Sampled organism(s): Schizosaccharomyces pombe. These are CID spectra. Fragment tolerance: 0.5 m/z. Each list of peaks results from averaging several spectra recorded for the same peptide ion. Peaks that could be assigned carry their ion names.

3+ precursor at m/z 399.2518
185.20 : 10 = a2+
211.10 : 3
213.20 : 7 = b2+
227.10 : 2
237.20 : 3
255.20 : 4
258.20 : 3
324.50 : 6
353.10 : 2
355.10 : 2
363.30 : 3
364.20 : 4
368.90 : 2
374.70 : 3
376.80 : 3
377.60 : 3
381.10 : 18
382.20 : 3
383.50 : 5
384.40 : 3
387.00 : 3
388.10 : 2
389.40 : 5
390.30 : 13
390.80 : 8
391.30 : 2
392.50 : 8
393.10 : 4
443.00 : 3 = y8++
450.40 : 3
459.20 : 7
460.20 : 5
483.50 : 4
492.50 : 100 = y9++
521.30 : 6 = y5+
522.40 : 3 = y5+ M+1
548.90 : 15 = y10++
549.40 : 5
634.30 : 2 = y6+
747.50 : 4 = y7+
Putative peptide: VIVHLLSSSIK (0.99)
Modified residues: none; Formula: C55H98N14O15; Calculated monoisotopic mass: 1194.7336 Da; Matched intensity: 51%; Protein: NAD reductase coq12 (coq12, Q9UTQ4); Protein positions: 104-114